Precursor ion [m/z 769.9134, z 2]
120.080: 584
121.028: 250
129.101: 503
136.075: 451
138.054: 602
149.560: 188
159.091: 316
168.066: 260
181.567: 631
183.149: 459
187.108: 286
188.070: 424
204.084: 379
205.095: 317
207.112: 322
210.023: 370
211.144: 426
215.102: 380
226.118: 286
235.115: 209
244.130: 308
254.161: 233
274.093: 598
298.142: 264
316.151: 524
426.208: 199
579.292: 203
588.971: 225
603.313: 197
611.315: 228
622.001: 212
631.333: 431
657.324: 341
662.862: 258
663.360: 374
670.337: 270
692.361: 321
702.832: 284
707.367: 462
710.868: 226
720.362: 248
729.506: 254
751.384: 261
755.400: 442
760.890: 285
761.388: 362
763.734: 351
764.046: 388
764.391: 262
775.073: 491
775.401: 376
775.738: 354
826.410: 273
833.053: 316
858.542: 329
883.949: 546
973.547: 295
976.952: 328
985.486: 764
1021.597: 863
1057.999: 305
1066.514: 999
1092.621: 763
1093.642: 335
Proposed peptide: VDTMAYEKRVLIT
Match probability: 99%
Other possibilities: none
Molecular formula: C68H115N17O21S; Explained intensity: 21%; Backbone bonds with an ion: 6 of 12; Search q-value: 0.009; Protein: Secretoglobin family 1D member 1 (SCGB1D1, O95968); Protein positions: 66-78; Protein's organism: Homo sapiens
Peaks accounted for: 136.075 Y immonium, 187.108 a2, 215.102 b2, 298.142 b3-H2O, 316.151 b3, 662.862 y11 2+, 663.360 y11 2+ isotope, 729.506 y6, 761.388 prec-NH3 2+, 858.542 y7, 1021.597 y8, 1092.621 y9

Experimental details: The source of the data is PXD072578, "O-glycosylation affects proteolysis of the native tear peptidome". Sample: Homo sapiens. Sample details: material: tear fluid; extract: endogenous peptides (10 kDa filtrate). Proteolytic digestion was not part of the sample preparation. For these measurements the instrument was Orbitrap Eclipse and fragmentation was done by HCD.